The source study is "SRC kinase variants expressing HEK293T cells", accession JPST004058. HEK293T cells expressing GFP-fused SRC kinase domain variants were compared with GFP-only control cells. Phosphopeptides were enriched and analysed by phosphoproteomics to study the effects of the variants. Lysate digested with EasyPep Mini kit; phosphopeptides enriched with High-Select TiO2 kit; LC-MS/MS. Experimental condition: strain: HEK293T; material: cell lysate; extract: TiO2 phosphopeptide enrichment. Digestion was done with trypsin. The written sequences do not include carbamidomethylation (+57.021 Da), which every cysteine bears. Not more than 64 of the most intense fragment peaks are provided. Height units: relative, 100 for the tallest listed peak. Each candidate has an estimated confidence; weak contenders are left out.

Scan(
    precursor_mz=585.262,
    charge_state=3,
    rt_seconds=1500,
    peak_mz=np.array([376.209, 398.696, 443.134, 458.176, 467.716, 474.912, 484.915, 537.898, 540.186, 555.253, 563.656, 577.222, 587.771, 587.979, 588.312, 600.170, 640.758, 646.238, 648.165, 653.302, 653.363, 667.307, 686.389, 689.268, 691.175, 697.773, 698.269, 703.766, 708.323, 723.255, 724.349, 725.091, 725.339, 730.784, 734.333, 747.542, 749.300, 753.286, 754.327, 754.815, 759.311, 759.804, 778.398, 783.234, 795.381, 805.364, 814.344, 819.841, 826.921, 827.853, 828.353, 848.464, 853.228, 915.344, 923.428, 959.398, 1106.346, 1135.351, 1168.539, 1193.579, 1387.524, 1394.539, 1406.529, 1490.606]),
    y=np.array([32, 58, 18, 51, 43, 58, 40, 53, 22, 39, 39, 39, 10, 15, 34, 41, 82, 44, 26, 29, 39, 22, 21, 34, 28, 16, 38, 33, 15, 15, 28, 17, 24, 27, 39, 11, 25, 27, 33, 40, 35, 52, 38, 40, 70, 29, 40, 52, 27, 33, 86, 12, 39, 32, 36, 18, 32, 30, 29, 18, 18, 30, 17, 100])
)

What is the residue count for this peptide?
Its length is 14 residues.

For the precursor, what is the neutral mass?
M = (m/z − 1.00728) × 3 = 1752.764 Da.

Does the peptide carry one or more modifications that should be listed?
Yes; phosphorylation on Y6.

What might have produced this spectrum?
  VFLNNY(ph)QAAEDHPR [near certain]

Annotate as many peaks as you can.
y12-NH3 1490.606
y10++ 640.758
y7 795.381
y8 923.428
b5 588.312
y11-NH3++ 689.268
y12++ 754.327
y13++ 827.853
y11 1394.539
y5 653.302
y6 724.349
internal Y(ph)QA 443.134
b7 959.398
y11++ 697.773

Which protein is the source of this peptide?
Bcl-2-like protein 11 (BCL2L11, O43521), residues 167 to 180.

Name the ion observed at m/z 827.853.
The signal at m/z 827.853 corresponds to y13++, namely the last 13 residues (FLNNYQAAEDHPR), charge 2+.